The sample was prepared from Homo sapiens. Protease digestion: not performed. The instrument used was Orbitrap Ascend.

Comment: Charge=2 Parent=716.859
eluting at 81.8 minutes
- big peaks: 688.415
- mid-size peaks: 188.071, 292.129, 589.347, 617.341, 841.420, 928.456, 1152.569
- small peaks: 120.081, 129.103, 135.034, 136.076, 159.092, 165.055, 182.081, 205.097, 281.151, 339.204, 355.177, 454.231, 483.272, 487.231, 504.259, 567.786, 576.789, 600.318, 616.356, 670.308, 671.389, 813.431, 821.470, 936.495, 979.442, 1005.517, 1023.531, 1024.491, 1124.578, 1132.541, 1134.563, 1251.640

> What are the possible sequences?
KPWAPLQDSEVY
Confidence: almost certain, 99%

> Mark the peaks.
Y immonium = 136.076 | W immonium = 159.092 | y1 = 182.081 | y2 = 281.151 | internal-PLQ = 339.204 | internal-PWA = 355.177 | internal-PLQD = 454.231 | b4 = 483.272 | b10-H2O²⁺ = 567.786 | b10²⁺ = 576.789 | internal-PLQDSE = 670.308 | b7 = 821.470 | b8 = 936.495 | b9-H2O = 1005.517 | b9 = 1023.531 | a10 = 1124.578 | b10-H2O = 1134.563 | b10 = 1152.569 | b11 = 1251.640

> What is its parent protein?
Coiled-coil domain-containing protein 32 (CCDC32, Q9BV29), residues 66 to 77.